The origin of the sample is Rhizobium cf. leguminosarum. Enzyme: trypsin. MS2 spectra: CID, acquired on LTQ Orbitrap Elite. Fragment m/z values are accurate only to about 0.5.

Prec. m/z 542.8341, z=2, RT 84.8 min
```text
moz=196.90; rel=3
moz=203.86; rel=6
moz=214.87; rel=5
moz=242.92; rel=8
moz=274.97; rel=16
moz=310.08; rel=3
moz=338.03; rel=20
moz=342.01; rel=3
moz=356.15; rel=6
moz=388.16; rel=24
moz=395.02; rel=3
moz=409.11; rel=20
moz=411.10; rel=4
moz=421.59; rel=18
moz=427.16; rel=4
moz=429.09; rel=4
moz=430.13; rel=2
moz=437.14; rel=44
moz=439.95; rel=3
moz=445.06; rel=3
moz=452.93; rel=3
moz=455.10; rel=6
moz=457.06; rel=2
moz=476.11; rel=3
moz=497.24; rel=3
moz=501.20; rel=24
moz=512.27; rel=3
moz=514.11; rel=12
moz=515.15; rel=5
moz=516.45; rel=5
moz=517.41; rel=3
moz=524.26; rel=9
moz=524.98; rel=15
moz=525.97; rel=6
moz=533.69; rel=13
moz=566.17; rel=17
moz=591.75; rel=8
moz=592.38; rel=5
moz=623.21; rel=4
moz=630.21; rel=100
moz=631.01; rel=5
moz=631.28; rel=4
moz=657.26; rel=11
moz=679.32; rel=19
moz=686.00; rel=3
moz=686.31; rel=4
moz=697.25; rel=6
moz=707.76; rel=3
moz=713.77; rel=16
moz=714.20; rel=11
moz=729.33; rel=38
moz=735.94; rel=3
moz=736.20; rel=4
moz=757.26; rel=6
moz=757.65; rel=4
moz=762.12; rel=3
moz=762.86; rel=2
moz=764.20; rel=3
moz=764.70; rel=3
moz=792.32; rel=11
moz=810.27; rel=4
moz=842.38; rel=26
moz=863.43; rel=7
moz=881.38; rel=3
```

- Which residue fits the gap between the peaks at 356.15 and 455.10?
  The residue matching the gap of 98.95 is valine (V), residue mass 99.07.

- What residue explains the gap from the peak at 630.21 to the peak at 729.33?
  The separation is 99.12, consistent with valine (V) at residue mass 99.07.

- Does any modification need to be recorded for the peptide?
  The answer is no.

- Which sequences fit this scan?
  ELLVEIIAGK
Confidence: very strong

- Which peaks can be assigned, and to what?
  242.92 [b2], 274.97 [y3], 338.03 [b3-H2O], 356.15 [b3], 388.16 [y4], 421.59 [y8++], 427.16 [a4], 437.14 [b4-H2O], 455.10 [b4], 501.20 [y5], 533.69 [prec-H2O++], 566.17 [b5-H2O], 630.21 [y6], 631.01 [y6 iso1], 679.32 [b6-H2O], 697.25 [b6], 729.33 [y7], 792.32 [b7-H2O], 810.27 [b7], 842.38 [y8], 863.43 [b8-H2O], 881.38 [b8]